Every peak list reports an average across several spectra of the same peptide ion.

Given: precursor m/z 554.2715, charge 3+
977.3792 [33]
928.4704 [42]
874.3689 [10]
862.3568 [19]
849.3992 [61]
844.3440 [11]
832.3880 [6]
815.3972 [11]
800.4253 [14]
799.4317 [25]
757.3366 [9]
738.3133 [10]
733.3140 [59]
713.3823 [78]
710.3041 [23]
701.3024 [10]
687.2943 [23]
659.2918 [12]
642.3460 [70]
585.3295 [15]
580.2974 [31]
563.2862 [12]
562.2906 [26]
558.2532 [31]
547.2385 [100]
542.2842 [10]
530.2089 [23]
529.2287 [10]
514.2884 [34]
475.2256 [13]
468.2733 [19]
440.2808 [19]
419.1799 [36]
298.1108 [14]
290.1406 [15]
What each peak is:
290.1406 → y2 +DR
419.1799 → y3 +E
547.2385 → y4 +Q
733.3140 → y5 +W
862.3568 → y6 +E
977.3792 → y7 +D
710.3041 → y11^2
440.2808 → b4
799.4317 → b7 +LMD
928.4704 → b8 +E
529.2287 → y4-H2O
530.2089 → y4-NH3
844.3440 → y6-H2O
701.3024 → y11-H2O^2
558.2532 → internal-PTLMD
687.2943 → internal-PTLMDE
800.4253 → b7 isotope
Call: LKPTLMDEWQEDR
Chance of being right: 0.99
Could also be: none close
Modified residues: none
Explained intensity: 53%
Bonds covered: 8 of 12
Order not shown by the fragments: L1-K2, P3-T4, L5-M6, D12-R13

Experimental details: Source species: Zea mays. MS2 fragmentation method: CID.